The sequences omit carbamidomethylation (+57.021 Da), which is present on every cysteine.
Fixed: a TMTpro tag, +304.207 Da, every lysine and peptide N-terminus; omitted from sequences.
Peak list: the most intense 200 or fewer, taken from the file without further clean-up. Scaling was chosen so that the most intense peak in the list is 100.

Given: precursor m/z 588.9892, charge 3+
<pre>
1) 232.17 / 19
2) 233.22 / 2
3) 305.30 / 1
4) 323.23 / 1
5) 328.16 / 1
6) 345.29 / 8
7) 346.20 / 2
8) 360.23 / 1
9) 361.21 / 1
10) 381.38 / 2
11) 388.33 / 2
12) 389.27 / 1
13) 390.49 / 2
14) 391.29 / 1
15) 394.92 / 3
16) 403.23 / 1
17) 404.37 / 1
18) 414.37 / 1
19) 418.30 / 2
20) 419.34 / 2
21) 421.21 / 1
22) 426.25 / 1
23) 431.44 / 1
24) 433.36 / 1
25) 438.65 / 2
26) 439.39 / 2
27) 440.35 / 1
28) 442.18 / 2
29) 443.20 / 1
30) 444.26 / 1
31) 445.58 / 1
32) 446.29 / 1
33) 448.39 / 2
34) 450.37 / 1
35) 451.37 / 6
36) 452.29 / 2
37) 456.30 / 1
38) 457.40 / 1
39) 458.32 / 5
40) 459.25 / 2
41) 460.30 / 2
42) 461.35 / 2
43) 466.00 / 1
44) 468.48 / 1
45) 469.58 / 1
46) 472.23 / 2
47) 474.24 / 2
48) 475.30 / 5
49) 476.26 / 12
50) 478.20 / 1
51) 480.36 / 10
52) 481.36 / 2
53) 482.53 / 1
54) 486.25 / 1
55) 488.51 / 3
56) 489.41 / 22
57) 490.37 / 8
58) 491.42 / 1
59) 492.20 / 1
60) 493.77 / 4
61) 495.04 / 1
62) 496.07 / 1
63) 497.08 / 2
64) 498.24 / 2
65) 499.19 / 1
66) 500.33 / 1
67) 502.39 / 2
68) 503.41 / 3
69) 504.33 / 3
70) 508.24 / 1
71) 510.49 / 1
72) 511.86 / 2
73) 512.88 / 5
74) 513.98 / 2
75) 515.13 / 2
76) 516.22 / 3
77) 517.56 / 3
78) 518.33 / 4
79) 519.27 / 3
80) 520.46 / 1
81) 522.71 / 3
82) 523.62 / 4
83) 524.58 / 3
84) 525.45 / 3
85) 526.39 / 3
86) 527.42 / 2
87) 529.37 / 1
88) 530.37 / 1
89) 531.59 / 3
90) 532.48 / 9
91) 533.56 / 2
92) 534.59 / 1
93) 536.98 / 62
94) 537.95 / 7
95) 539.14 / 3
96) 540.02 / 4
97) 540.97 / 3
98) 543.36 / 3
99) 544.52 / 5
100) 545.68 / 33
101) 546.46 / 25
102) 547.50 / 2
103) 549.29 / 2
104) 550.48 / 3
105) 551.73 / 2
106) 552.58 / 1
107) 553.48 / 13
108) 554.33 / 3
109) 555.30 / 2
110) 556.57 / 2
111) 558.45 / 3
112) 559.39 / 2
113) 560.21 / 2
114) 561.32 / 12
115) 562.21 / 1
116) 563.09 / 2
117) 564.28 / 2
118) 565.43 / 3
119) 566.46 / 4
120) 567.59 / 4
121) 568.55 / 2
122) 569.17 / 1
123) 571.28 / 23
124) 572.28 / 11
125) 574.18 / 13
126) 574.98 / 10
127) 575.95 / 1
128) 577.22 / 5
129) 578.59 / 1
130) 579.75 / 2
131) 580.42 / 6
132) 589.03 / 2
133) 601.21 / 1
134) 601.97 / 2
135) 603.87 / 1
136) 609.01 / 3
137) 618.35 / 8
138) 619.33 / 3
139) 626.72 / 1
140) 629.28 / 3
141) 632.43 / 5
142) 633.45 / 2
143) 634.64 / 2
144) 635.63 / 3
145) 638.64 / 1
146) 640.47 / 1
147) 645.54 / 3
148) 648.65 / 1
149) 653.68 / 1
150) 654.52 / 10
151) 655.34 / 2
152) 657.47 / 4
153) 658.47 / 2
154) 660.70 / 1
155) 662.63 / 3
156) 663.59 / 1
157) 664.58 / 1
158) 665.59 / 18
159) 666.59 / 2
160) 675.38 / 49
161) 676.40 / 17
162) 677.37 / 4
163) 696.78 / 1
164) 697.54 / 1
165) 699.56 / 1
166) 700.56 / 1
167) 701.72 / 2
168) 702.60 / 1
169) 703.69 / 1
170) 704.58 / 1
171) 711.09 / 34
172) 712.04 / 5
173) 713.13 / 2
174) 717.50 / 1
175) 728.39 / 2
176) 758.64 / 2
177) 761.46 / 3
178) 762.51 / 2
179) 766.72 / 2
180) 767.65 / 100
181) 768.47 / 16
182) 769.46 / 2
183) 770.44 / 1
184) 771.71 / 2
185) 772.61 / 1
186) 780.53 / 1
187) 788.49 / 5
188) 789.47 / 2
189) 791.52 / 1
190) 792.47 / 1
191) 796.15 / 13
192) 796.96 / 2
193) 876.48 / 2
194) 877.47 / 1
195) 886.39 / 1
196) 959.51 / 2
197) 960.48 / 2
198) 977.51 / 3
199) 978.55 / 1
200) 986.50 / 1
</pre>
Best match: DVIEDTLGCLLGR (confidence 90%)
Modified residues: only the fixed ones; Elemental formula: C69[13C]7H130N18[15N]2O25S; Theoretical neutral mass: 1763.9412 Da; Precursor error: +2.6 ppm; From protein: Nesprin-1 (SYNE1, Q8NF91); Position in protein: 6452-6464; Organism: Homo sapiens; Order not fixed by the main ion series: D1-I3
Fragment matches:
232.17: y2
345.29: y3
458.32: y4
618.35: y5
675.38: y6
788.49: y7
632.43: b3
761.46: b4
876.48: b5
977.51: b6
489.41: b6++
545.68: b7++
574.18: b8++
654.52: b9++
711.09: b10++
767.65: b11++
796.15: b12++
480.36: b6-H2O++
536.98: b7-H2O++
459.25: y4 isotope
619.33: y5 isotope
633.45: b3 isotope
676.40: y6 isotope
762.51: b4 isotope
789.47: y7 isotope
877.47: b5 isotope
978.55: b6 isotope

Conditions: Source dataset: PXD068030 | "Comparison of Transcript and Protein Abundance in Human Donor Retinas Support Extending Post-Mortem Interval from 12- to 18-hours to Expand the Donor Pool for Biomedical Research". The biological material was derived from Homo sapiens. The sample: material: retina (macular punch inferior to fovea); mixed in multiplex: post-mortem interval 12 h and 18 h, 7 donors; fraction: high pH fraction 29% acetonitrile. The sample was digested using trypsin. Run on Orbitrap Eclipse, fragmented with CID. Low-resolution MS/MS; allow 0.5 m/z on fragment masses.